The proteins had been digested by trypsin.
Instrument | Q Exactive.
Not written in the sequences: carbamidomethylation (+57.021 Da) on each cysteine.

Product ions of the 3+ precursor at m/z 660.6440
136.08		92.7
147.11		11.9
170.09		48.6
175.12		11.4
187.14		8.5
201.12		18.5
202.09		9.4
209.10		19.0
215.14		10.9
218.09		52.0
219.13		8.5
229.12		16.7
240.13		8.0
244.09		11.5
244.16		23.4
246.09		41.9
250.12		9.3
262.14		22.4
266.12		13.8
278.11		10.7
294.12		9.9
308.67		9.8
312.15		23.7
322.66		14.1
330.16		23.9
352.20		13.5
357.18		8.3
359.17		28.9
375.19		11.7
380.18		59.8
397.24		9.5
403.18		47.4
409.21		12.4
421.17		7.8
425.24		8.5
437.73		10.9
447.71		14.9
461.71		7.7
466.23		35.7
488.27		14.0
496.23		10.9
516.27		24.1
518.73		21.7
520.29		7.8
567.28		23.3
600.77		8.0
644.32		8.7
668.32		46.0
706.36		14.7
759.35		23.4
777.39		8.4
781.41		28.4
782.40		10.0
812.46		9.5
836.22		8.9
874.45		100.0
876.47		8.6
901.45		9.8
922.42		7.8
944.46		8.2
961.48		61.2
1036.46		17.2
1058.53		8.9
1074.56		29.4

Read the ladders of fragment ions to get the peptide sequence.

Neutral mass 1978.910 Da (precursor m/z 660.6440, 3+).

For the y series, read from the C-terminus and start from water plus a proton (19.018):
y1 147.11: +128.09 = K
y2 262.14: +115.03 = D
y3 409.21: +147.07 = F
y4 466.23: +57.02 = G
y5 567.28: +101.05 = T
y6 668.32: +101.04 = T
y7 781.41: +113.09 = L/I
y8 944.46: +163.05 = Y
End of the y ladder to MH+: 1035.46 = a gap that this step does not resolve

The b series is read from the N-terminus and starts from a proton (1.007):
b2 209.10: +208.09 = possibly A + H (order not shown)
b3 266.12: +57.02 = G
b4 403.18: +137.06 = H
b5 516.27: +113.09 = L/I
b6 644.32: +128.05 = Q
b7 759.35: +115.03 = D
b8 922.42: +163.07 = Y
b9 1036.46: +114.04 = N

Putting the steps together: <208.09>GHLQDYNYLTTGFDK. This is not a full sequence. L is written for L/I.

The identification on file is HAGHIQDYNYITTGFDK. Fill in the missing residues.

The gap of 208.09 is HA, calculated 208.096.
Calculated mass 1978.917 Da; observed 1978.910 Da.

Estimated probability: 99%
Peak labels: 136.08 [Imm-Y], 380.18 [b7^2], 403.18 [b4], 668.32 [y6], 466.23 [y4], 781.41 [y7], 516.27 [b5], 759.35 [b7], 567.28 [y5], 262.14 [y2], 518.73 [b9^2], 209.10 [b2], 1036.46 [b9], 322.66 [b6^2], 488.27 [a5], 266.12 [b3], 409.21 [y3], 147.11 [y1], 375.19 [a4], 244.09 [QD internal], 215.14 [IT internal], 278.11 [YN internal], 202.09 [b4^2], 250.12 [YN-CO internal], 1058.53 [y9], 644.32 [b6], 187.14 [IT-CO internal], 357.18 [IQD internal], 944.46 [y8], 922.42 [b8], 421.17 [TGFD internal], 461.71 [b8^2]